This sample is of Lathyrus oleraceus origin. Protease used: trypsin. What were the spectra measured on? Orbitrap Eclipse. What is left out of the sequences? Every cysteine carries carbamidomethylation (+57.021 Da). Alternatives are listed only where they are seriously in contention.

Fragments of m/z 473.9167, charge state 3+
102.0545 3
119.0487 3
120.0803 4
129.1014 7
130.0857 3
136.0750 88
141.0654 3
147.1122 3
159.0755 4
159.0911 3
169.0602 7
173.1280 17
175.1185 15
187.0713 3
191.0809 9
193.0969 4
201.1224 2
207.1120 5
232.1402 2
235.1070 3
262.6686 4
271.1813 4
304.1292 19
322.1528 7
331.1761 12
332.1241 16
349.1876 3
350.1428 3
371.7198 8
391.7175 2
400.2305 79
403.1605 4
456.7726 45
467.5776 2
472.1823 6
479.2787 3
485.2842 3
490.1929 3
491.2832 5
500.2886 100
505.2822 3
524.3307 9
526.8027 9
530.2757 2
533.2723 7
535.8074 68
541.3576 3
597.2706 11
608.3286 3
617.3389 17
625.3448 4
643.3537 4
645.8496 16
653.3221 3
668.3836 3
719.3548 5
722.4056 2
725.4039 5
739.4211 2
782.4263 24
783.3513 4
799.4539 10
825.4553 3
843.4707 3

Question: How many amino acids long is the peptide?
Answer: Length: 14 residues.

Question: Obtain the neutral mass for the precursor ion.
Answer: 1418.728 Da, where the mass equals 3 times (m/z − 1.00728).

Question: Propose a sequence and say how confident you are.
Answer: EGYASIGGGSPLRR - 99%

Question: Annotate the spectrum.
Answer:
175.1185	y1
541.3576	y4
271.1813	y4++
371.7198	y7++
799.4539	y8
400.2305	y8++
456.7726	y9++
500.2886	y10++
535.8074	y11++
617.3389	y12++
645.8496	y13++
187.0713	b2
524.3307	y4-NH3
262.6686	y4-NH3++
668.3836	y6-NH3
725.4039	y7-NH3
782.4263	y8-NH3
391.7175	y8-NH3++
491.2832	y10-H2O++
526.8027	y11-H2O++
608.3286	y12-H2O++
169.0602	b2-H2O
332.1241	b3-H2O
403.1605	b4-H2O
490.1929	b5-H2O
102.0545	a1
159.0755	a2
173.1280	int. SI-CO
201.1224	int. SI
207.1120	int. YA-CO
235.1070	int. YA
136.0750	immonium Y

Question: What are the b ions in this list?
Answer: b2.